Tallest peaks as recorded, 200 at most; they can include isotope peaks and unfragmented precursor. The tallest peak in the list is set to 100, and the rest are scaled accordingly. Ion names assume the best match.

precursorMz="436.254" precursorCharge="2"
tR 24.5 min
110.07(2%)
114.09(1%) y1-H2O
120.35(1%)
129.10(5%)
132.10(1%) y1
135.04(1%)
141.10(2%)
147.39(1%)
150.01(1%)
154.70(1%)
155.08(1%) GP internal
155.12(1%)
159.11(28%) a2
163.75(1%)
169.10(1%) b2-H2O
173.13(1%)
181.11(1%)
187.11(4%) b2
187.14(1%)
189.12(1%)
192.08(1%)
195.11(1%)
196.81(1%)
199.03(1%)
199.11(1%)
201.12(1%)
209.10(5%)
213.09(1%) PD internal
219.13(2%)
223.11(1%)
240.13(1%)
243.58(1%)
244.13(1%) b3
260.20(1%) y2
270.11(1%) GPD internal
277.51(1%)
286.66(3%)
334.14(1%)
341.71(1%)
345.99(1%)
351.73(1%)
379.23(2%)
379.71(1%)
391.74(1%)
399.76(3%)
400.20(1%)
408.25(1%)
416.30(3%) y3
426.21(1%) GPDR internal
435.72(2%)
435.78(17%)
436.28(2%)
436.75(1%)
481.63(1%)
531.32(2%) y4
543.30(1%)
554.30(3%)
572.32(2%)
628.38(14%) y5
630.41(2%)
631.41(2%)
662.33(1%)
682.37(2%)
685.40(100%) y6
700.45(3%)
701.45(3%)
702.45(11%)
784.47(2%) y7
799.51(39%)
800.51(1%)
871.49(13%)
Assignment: SVGPDRKL
Chance of being right: 0.99
Chemical formula: C37H66N12O12
Theoretical neutral mass: 870.4923 Da
Observed mass: 870.493 Da

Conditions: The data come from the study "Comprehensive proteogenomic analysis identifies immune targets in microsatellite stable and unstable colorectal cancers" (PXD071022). The biological material was derived from Homo sapiens. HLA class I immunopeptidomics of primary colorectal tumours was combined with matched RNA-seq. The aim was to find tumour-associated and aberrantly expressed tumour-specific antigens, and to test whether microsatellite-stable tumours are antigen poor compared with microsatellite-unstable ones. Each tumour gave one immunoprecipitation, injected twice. Frozen tumour tissue was homogenised and lysed in CHAPS. MHC I complexes were immunoprecipitated with W6/32, eluted with acid and peptides desalted on C18 stage tips. Runs used a nanoLC Aurora 25 cm C18 column with a 106 min gradient on an Orbitrap Ascend in DDA mode. Sample details: material: primary tumor tissue (large intestine); clinical group: colorectal adenocarcinoma; extract: HLA class I peptides (W6/32 immunoprecipitation). The experiment did not involve protease digestion of the sample. Instrument | Orbitrap Ascend.